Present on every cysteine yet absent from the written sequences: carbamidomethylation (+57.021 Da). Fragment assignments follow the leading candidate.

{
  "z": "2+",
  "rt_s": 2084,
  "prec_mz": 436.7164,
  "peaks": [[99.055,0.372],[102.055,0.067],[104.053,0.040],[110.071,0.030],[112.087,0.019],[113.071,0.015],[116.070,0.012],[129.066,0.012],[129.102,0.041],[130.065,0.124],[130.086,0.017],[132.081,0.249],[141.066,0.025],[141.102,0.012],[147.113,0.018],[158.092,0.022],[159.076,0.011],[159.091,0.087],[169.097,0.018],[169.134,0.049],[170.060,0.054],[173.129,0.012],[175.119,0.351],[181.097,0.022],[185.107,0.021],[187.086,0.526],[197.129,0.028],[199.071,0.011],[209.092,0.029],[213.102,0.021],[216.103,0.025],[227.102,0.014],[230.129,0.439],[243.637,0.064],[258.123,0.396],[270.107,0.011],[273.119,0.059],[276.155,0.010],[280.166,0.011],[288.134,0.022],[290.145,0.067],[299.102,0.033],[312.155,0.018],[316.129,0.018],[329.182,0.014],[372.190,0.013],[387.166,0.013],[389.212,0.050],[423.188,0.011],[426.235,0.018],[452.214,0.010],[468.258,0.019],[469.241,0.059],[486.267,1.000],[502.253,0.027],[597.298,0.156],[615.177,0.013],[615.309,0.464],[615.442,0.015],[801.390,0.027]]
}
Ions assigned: 102.06 -> imm E, 112.09 -> imm R-NH3, 158.09 -> y1-NH3, 159.09 -> imm W, 169.13 -> PV-CO internal, 175.12 -> y1, 197.13 -> PV internal, 209.09 -> EP-H2O internal, 227.10 -> EP internal, 230.13 -> a2, 243.64 -> y4^2+, 258.12 -> b2, 273.12 -> y2-NH3, 288.13 -> WE-CO internal, 290.15 -> y2, 312.16 -> PVD internal, 316.13 -> WE internal, 372.19 -> y3-NH3, 387.17 -> b3, 389.21 -> y3, 468.26 -> y4-H2O, 469.24 -> y4-NH3, 486.27 -> y4, 597.30 -> y5-H2O, 615.31 -> y5, 801.39 -> y6
Leading candidate: AWEPVDR
Conf.: 99%
Modifications: none
Chemical formula: C39H57N11O12
Calculated mass: 871.4188 Da
Precursor mass error: -0.7 ppm
Matched intensity: 66%
Bond coverage: 6 of 6
Species: Cupriavidus metallidurans
Precursor neutral mass: 871.418 Da
Residues whose order the peaks leave open: none

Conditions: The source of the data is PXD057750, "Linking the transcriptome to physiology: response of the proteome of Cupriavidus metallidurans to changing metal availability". The sample originates from Cupriavidus metallidurans CH34. Sample conditions: medium: Tris-buffered mineral salt medium with sodium gluconate. Peptides were produced with trypsin as the protease. The fragmentation method was HCD, and the measurements were made on Orbitrap Exploris 480.